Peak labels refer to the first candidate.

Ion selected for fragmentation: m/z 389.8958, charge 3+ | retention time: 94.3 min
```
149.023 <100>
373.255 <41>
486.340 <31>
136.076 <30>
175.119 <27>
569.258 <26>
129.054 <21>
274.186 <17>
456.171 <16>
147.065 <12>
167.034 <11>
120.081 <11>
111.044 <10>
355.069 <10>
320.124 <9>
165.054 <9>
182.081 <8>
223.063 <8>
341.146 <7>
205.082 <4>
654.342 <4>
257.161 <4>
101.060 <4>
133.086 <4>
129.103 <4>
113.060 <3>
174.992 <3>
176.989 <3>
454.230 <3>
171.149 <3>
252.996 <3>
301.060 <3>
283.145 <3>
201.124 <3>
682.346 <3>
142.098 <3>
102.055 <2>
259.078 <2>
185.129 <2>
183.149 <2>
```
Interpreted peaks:
m/z 175.12: y1 +R
m/z 274.19: y2 +V
m/z 373.26: y3 +V
m/z 486.34: y4 +L
m/z 454.23: b4
m/z 569.26: b5 +D
m/z 682.35: b6 +I
m/z 257.16: y2-NH3
m/z 183.15: a2
m/z 654.34: a6
m/z 341.15: int PDQ
m/z 456.17: int PDQD
Peptide: LPDQDILVVR (confident, 99%)
PTMs: none | Error: -0.3 ppm | Explained intensity: 39% | Cleavages seen: 6 of 9 | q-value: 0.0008 | Observed mass: 1166.666 Da | Order not fixed by the main ion series: L1-Q4

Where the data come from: Digestion was done with trypsin. Instrument used: Q Exactive HF. Fragmentation used: HCD.